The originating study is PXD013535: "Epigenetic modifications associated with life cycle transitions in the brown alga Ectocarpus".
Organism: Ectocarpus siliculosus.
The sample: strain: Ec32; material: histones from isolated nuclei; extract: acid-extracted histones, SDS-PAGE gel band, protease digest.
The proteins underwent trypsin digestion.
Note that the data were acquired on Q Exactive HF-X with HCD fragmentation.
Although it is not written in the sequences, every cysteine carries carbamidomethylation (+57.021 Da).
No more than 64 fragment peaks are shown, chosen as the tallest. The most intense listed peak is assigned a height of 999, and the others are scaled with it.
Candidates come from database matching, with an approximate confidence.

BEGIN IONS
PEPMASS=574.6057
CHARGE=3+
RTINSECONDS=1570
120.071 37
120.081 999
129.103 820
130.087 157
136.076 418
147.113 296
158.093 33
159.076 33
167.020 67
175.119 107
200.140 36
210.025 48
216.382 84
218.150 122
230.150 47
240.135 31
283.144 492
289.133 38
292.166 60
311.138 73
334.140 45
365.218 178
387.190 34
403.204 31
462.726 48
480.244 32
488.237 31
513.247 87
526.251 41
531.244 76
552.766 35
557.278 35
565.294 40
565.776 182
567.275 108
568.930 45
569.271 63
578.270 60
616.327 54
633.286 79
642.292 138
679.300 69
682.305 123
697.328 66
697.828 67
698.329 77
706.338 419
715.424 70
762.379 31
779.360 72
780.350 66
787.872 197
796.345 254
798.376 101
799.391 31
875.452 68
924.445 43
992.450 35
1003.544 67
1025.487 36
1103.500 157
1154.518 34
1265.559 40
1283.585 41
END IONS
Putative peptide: FYKEETKNDSDFAK
How sure: 0.99
PTMs: none; Molecular formula: C77H112N18O27; Precursor error: +0.5 ppm; Intensity explained: 81%; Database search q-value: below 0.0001; Protein: Phosphoglycerate kinase (PGK, D8LEV5); Species: Ectocarpus siliculosus; Order taken from the database: none
Assigned peaks:
- 120.08: immonium F
- 129.10: y1-H2O
- 283.14: a2
- 706.34: y12^2
- 136.08: immonium Y
- 147.11: y1
- 796.35: y7
- 787.87: y13^2
- 365.22: y3
- 130.09: y1-NH3
- 642.29: y11^2
- 682.31: y6
- 218.15: y2
- 567.28: y5
- 798.38: b6
- 513.25: y9^2
- 633.29: y11-H2O^2
- 698.33: y12-NH3^2 13C
- 311.14: b2
- 779.36: b13-H2O^2
- 679.30: b11^2
- 697.83: y12-NH3^2
- 697.33: b5
- 780.35: b6-H2O
- 569.27: b9-H2O^2
- 292.17: int(YK)
- 578.27: b9^2
- 462.73: y8^2
- 230.15: int(TK)
- 568.93: p-NH3^3
- 334.14: int(DFA)
- 924.45: y8
- 1283.59: y11
- 1265.56: y11-H2O
- 200.14: y2-H2O
- 1025.49: y9
- 1154.52: y10
- 387.19: int(KEE)
- 480.24: y4
- 488.24: int(KEET)